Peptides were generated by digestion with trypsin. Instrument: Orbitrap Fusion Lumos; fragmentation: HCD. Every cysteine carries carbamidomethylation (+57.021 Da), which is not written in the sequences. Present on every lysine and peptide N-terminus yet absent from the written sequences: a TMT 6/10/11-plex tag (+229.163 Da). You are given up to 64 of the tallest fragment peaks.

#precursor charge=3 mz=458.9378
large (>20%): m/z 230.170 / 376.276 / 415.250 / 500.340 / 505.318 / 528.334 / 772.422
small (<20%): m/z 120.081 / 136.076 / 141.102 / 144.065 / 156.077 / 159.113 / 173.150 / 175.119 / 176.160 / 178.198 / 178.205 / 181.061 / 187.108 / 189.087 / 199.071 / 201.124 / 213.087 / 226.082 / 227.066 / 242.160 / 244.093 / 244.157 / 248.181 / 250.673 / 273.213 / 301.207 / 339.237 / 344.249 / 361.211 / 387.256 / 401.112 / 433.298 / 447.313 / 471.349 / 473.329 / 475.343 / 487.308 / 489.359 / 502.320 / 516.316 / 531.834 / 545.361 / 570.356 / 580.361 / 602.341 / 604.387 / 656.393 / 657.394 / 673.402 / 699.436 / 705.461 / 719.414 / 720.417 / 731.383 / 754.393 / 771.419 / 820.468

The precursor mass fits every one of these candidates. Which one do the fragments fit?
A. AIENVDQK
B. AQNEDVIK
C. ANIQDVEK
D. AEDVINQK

Candidate C. b and y ions with a match: 2 for A, 3 for B, 9 for C and 2 for D.

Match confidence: 99%
Fragment matches: 376.276 [y1] | 505.318 [y2] | 604.387 [y3] | 719.414 [y4] | 301.207 [b1] | 415.250 [b2] | 528.334 [b3] | 656.393 [b4] | 771.419 [b5] | 487.308 [y2-18] | 244.157 [y2-18^2+] | 754.393 [b5-17] | 273.213 [a1] | 387.256 [a2] | 500.340 [a3] | 244.093 [internal QD] | 230.170 [tag ion]